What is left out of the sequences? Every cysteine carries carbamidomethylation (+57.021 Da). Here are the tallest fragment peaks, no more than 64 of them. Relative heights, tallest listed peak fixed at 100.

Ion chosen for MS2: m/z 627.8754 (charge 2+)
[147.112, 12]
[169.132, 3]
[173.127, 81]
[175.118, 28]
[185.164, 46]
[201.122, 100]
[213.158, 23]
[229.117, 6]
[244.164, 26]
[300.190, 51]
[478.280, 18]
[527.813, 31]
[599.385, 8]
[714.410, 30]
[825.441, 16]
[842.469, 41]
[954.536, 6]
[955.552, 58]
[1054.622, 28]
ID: SIVLQDINKPK [0.99]
Molecular formula: C56H99N15O17
Theoretical neutral mass: 1253.7343 Da
Mass error: +1.5 ppm
Backbone bonds with an ion: 7 of 10
Residues the ladder does not order: S1-I2, I7-K9
Assignments:
[147.112, 12] (y1)
[169.132, 3] (?)
[173.127, 81] (a2)
[175.118, 28] (?)
[185.164, 46] (internal-IV-28)
[201.122, 100] (b2)
[213.158, 23] (internal-IV)
[229.117, 6] (internal-DI)
[244.164, 26] (y2)
[300.190, 51] (b3)
[478.280, 18] (y8^2+)
[527.813, 31] (y9^2+)
[599.385, 8] (y5)
[714.410, 30] (y6)
[825.441, 16] (y7-17)
[842.469, 41] (y7)
[954.536, 6] (?)
[955.552, 58] (y8)
[1054.622, 28] (y9)

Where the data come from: The protease here was trypsin. The data come from Q Exactive HF.